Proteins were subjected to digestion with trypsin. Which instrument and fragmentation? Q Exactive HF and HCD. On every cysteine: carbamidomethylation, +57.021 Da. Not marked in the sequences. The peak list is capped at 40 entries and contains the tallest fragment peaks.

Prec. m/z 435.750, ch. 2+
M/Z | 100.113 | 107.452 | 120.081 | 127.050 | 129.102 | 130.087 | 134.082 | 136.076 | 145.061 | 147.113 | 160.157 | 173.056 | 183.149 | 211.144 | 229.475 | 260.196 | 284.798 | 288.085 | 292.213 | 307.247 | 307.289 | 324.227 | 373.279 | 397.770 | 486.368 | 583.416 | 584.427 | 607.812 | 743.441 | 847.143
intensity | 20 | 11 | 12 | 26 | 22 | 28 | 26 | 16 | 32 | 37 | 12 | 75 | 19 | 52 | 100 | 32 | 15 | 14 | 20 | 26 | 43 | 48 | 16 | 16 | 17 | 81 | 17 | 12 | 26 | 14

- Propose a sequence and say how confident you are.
  DGDPLLLK (confidence 99%)

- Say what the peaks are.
  129.102,y1-H2O
130.087,y1-NH3
145.061,a2
147.113,y1
173.056,b2
260.196,y2
288.085,b3
292.213,y5²⁺
324.227,internal PLL
373.279,y3
486.368,y4
583.416,y5

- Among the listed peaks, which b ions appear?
  b2 and b3.

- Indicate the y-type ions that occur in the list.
  y1, y2, y3, y4 and y5.

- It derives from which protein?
  Putative bent (V5GHA0), residues 641 to 648; the same sequence is also encoded elsewhere (other genes: 1).

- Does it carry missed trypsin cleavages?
  The peptide contains none.